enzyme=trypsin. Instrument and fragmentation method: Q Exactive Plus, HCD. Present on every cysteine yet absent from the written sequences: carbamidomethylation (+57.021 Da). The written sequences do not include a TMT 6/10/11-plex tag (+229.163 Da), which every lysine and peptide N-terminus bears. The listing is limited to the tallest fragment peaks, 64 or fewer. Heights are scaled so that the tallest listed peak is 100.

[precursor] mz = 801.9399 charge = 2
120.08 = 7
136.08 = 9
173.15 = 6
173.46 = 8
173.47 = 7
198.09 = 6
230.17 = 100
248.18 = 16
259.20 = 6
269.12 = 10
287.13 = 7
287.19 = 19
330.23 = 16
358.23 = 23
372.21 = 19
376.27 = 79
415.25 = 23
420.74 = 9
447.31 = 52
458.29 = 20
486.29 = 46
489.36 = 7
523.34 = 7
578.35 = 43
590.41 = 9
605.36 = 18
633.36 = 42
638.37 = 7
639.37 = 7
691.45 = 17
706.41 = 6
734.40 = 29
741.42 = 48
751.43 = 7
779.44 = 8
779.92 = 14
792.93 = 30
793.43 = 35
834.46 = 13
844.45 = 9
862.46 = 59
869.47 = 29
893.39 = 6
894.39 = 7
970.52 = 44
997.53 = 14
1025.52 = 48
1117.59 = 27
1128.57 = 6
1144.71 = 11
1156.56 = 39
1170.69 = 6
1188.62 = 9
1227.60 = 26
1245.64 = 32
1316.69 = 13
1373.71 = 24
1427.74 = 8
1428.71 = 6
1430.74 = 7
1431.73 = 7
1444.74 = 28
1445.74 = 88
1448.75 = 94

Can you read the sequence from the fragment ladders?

Precursor: m/z 801.9399; charge: 2+; neutral mass: 1601.865 Da.

y series from the C-terminal end, starting value H2O + H+ (19.018):
y1 376.27: +357.25 = K(+229.16)
y2 447.31: +71.04 = A
y3 578.35: +131.04 = M
y4 741.42: +163.07 = Y
y5 869.47: +128.05 = Q
y6 970.52: +101.05 = T
y7 1117.59: +147.07 = F
y8 1188.62: +71.03 = A
y9 1245.64: +57.02 = G
y10 1316.69: +71.05 = A
Delta mass, final y ion to intact peptide (MH+): 286.18 = G with the terminal +229.16

Here is the b series, read from the N-terminus and starting from a proton (1.007):
b1 287.19: +286.18 = G with the terminal +229.16
b2 358.23: +71.04 = A
b3 415.25: +57.02 = G
b4 486.29: +71.04 = A
b5 633.36: +147.07 = F
b6 734.40: +101.04 = T
b7 862.46: +128.06 = Q
b8 1025.52: +163.06 = Y
b9 1156.56: +131.04 = M
b10 1227.60: +71.04 = A
Remainder from the last b ion to MH+ minus water: 357.26 = K(+229.16)

Assigned peptide GAGAFTQYMAK, theoretical mass 1601.864 Da.

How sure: 0.99
Labelled peaks: y1 376.27, y2 447.31, y3 578.35, y4 741.42, y5 869.47, y6 970.52, y7 1117.59, y8 1188.62, y9 1245.64, y10 1316.69, b1 287.19, b2 358.23, b3 415.25, b4 486.29, b5 633.36, b6 734.40, b7 862.46, b8 1025.52, b9 1156.56, b10 1227.60, b7-H2O 844.45, a1 259.20, a2 330.23, a4 458.29, a5 605.36, a6 706.41, a7 834.46, a8 997.53, a9 1128.57, p-H2O^2 792.93, p-NH3^2 793.43, imm F 120.08, imm Y 136.08, cleaved tag 230.17